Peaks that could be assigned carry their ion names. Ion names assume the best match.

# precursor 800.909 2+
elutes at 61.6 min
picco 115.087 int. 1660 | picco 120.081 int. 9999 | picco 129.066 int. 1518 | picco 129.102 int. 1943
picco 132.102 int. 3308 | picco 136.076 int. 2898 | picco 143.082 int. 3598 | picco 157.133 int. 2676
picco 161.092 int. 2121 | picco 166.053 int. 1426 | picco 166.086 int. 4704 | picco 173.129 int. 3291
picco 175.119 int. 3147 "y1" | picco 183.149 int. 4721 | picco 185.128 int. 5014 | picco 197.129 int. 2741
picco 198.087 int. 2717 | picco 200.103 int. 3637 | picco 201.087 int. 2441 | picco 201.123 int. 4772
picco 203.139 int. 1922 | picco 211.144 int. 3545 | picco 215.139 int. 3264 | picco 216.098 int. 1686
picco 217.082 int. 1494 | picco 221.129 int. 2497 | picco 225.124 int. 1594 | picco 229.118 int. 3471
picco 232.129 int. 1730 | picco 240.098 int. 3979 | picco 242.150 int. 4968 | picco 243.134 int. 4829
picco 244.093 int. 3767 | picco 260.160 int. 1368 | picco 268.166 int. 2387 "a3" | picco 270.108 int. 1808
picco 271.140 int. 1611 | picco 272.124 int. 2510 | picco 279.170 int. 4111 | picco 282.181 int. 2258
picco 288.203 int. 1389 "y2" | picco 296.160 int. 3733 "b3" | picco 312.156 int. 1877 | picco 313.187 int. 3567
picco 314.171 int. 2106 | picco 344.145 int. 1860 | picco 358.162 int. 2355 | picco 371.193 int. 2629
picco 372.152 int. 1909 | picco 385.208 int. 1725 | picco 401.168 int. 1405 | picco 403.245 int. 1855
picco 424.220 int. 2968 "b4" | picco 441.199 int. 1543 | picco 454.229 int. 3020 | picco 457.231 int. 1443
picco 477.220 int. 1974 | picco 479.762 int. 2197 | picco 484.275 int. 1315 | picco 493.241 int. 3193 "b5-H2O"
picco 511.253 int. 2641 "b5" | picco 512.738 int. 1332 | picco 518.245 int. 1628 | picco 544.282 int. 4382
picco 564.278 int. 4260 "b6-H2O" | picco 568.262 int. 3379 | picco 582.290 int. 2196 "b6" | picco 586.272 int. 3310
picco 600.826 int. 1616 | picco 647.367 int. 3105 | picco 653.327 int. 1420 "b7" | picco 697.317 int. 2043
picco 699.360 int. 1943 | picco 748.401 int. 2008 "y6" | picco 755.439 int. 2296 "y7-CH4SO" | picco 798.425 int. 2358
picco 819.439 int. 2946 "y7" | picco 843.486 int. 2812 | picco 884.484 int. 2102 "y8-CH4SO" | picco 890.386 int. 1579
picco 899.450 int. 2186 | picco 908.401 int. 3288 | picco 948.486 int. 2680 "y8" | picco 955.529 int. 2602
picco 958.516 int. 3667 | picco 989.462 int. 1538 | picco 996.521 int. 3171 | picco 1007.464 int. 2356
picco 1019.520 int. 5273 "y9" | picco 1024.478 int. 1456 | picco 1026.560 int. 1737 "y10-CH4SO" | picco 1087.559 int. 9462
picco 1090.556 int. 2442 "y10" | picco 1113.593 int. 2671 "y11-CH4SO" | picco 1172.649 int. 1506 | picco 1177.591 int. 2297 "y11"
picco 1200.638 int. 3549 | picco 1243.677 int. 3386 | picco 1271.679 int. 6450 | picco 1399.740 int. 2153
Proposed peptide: [Gln->pyro-Glu]-QAIQSAAEAAEM[Oxidation]ILR
P(correct): 98%
Modifications: cyclisation to pyroglutamate on the N-terminus and oxidation on M12; Chemical formula: C67H113N19O24S; Explained intensity: 19%; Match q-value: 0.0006

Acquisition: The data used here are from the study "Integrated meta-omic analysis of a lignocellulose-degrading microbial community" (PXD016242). Cleavage enzyme: trypsin. Instrument used: Q Exactive. Fragmentation used: HCD.